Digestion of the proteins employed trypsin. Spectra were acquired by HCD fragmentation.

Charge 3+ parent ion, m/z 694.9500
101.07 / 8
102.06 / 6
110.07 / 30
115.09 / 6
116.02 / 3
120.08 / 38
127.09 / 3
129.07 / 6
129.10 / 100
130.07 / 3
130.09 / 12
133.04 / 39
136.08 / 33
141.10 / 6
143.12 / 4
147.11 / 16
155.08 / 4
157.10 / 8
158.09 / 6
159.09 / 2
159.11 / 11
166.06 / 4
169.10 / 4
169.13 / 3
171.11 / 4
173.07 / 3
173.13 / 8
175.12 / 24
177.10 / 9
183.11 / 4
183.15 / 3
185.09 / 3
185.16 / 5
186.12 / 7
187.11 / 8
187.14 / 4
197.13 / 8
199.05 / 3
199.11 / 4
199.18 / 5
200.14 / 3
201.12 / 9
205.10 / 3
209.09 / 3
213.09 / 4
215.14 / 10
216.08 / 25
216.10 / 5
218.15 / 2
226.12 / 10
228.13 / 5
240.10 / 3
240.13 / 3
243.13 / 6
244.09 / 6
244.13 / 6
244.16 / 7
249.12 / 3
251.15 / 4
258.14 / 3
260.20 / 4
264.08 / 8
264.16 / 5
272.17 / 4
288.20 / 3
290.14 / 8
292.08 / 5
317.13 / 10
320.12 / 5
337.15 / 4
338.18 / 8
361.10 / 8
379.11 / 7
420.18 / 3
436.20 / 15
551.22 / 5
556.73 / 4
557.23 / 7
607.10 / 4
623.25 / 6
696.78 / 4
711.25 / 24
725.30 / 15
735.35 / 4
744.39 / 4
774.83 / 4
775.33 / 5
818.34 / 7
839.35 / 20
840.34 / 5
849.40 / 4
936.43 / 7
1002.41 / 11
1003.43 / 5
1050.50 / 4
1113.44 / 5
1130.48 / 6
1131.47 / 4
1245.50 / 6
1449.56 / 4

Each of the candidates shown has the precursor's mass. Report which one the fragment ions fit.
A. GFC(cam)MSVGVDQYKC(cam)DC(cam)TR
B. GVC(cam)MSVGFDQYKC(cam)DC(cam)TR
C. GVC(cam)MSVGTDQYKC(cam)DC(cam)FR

Best fit: B
Ion types: b and y; matched: 11 for A, 16 for B and 7 for C.

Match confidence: strong
Explained peaks:
ion	m/z
y1	175.12
y3	436.20
y4	551.22
y5	711.25
y6	839.35
y6 2+	420.18
y7	1002.41
y8	1130.48
y9	1245.50
y9 2+	623.25
y10 2+	696.78
y11 2+	725.30
y12 2+	774.83
y13 2+	818.34
b2	157.10
b3	317.13
y1-NH3	158.09
y8-NH3	1113.44
y8-H2O 2+	556.73
y8-NH3 2+	557.23
a2	129.10
internal-SV-CO	159.11
internal-SV-H2O	169.10
internal-GF-CO	177.10
internal-SV	187.11
internal-GF	205.10
internal-DQ-CO	216.10
internal-SVG-H2O	226.12
internal-DQ	244.09
internal-SVG	244.13
internal-C(cam)M-CO	264.08
internal-C(cam)M	292.08
internal-GFD	320.12
internal-C(cam)MS-H2O	361.10
internal-C(cam)MS	379.11
Q immonium	101.07
F immonium	120.08
C(cam) immonium	133.04
Y immonium	136.08
y12 2+ iso1	775.33